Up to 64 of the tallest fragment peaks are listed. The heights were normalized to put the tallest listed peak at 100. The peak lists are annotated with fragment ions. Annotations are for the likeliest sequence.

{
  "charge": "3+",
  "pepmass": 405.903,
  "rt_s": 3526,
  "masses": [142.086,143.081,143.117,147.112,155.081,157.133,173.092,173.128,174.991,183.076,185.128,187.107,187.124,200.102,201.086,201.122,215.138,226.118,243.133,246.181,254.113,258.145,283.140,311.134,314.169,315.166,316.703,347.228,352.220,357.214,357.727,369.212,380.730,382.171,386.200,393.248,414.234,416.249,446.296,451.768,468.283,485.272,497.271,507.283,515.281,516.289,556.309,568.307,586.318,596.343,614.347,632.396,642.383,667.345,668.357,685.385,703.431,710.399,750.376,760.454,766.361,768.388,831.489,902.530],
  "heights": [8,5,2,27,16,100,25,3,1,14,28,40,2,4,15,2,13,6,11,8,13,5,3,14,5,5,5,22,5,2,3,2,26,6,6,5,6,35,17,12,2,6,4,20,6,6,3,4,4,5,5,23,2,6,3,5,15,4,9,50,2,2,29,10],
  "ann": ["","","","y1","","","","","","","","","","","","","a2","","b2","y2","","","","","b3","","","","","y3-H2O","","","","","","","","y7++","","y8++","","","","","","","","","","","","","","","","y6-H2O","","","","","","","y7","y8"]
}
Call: ELAAKKEAEVK
Match probability: 0.95
PTMs: none
Chemical formula: C53H94N14O18
Calculated monoisotopic mass: 1214.6871 Da
Neutral mass: 1214.687 Da
Stretches of unproven order: E1-L2, K5-E9

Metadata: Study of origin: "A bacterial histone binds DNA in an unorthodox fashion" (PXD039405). Sample details: organism: Bdellovibrio bacteriovorus; material: cells; extract: whole cell extract; method: Q Exactive, HCD, 120 min gradient. Peptides were generated by digestion with trypsin. The peptide ions were fragmented by HCD.